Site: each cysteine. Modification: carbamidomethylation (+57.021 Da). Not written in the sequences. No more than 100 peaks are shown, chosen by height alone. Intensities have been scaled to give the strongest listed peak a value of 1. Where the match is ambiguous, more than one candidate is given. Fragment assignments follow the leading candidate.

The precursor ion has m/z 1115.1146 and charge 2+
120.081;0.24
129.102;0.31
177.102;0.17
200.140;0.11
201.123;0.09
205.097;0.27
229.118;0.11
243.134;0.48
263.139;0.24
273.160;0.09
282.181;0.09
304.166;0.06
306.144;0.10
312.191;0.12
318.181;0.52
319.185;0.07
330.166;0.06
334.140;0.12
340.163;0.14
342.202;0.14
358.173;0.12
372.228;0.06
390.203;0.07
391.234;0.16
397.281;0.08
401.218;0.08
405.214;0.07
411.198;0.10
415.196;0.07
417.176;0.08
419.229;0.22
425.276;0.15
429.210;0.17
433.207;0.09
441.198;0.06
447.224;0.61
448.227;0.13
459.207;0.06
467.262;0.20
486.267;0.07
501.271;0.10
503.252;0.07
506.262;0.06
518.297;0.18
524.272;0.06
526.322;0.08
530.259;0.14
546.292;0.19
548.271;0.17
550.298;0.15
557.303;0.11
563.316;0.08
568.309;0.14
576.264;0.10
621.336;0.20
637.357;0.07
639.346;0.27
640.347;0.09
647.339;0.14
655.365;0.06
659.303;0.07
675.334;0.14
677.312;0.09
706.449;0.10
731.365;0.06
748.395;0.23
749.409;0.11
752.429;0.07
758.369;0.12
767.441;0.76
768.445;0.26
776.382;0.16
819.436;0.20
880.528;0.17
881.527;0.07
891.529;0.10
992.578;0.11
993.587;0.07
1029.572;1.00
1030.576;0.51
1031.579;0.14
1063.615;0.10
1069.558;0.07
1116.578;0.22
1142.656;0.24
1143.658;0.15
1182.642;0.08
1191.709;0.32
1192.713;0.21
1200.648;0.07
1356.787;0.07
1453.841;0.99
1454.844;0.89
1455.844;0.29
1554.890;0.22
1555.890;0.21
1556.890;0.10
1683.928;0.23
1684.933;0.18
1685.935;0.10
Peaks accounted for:
mz,ion
263.139,y2
391.234,y3
563.316,y5
748.395,y8
819.436,y9
1029.572,y11
1142.656,y12
1356.787,y14
1453.841,y15
1554.890,y16
1683.928,y17
205.097,b2
318.181,b3
447.224,b4
546.292,b5
675.334,b6
776.382,b7
1200.648,b11
731.365,y8-NH3
429.210,b4-H2O
758.369,b7-H2O
1069.558,b10-H2O
1182.642,b11-H2O
177.102,a2
419.229,a4
518.297,a5
647.339,a6
200.140,int. AK
201.123,int. EV-CO
229.118,int. EV
243.134,int. LE
282.181,int. PIA
312.191,int. PTL
330.166,int. VET
342.202,int. LEV
390.203,int. FLE
425.276,int. PTLL
459.207,int. EVET
467.262,int. PIAGGA
120.081,immonium F
319.185,b3 isotope
448.227,b4 isotope
1030.576,y11 isotope
1031.579,y11 2nd isotope
1143.658,y12 isotope
1454.844,y15 isotope
1455.844,y15 2nd isotope
1555.890,y16 isotope
1556.890,y16 2nd isotope
1684.933,y17 isotope
1685.935,y17 2nd isotope
Peptide matches:
1) GFLEVETPTLLPIAGGATAKPF (very high, 99%)
Modifications: none
Chemical formula: C105H165N23O30
Calculated mass: 2228.2093 Da
Mass error: +2.4 ppm
Intensity explained: 64%
Cleavages seen: 14 of 21
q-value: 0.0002
Protein match: Lysine--tRNA ligase (lysS, A0A857DGK2)
Protein positions: 186-207
Neutral mass: 2228.215 Da
Order not fixed by the main ion series: G1-F2, T9-L10, P12-I13, G15-A17, T18-A19, P21-F22

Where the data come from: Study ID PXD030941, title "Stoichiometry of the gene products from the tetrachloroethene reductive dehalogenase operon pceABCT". The biological source of the sample is Dehalobacter restrictus. Digestion of the proteins employed trypsin. MS/MS on Orbitrap Exploris 480, fragmentation by HCD.